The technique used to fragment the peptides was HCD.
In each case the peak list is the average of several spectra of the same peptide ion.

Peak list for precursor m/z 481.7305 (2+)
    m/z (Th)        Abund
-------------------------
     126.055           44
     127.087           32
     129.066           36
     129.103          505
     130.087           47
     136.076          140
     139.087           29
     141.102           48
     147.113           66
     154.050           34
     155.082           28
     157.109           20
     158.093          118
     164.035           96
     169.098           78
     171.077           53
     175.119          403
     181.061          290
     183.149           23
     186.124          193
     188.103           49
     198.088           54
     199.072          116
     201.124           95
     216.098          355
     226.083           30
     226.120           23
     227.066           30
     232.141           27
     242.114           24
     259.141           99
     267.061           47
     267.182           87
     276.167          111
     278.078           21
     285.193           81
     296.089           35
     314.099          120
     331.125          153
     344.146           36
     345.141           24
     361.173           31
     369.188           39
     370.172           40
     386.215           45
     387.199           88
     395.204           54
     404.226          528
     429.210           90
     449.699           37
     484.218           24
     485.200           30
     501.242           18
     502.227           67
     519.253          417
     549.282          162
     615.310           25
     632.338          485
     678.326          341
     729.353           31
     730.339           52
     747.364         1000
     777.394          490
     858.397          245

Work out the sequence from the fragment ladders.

Precursor at m/z 481.7305 and 2+, hence neutral mass 961.446 Da.

y ions, from the C-terminus, starting at water plus a proton (19.018):
y1 175.119: +156.101 = R
y2 276.167: +101.048 = T
y3 404.226: +128.059 = Q
y4 519.253: +115.027 = D
y5 632.338: +113.085 = L/I
y6 747.364: +115.026 = D
Subtracting the last y ion from MH+: 215.09 = a gap that could be N + T, or Q + S

b ladder, read from the N-terminal end, beginning with a proton (1.007):
b2 216.098: +215.091 = a gap that could be N + T, or Q + S
b3 331.125: +115.027 = D

Result: [gap 215.091]DLDQTR, incomplete where a mass is shown. L = Leu or Ile.

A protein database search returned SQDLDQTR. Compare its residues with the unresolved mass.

215.091 Da is SQ, whose residues add up to 215.091.
Its calculated mass is 961.446 Da, and the precursor gives 961.446.

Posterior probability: 99%
Ion assignments:
- y1 +R, 175.119
- y2 +T, 276.167
- y3 +Q, 404.226
- y4 +D, 519.253
- y5 +L, 632.338
- y6 +D, 747.364
- b2 +SQ, 216.098
- b3 +D, 331.125
- y1-H2O, 157.109
- y1-NH3, 158.093
- y2-NH3, 259.141
- y3-H2O, 386.215
- y3-NH3, 387.199
- y4-H2O, 501.242
- y4-NH3, 502.227
- y5-NH3, 615.310
- y6-H2O, 729.353
- y6-NH3, 730.339
- y7-NH3, 858.397
- y7-H2O++, 429.210
- b2-H2O, 198.088
- b2-NH3, 199.072
- b3-NH3, 314.099
- a2, 188.103
- internal DLD, 344.146
- internal DQT, 345.141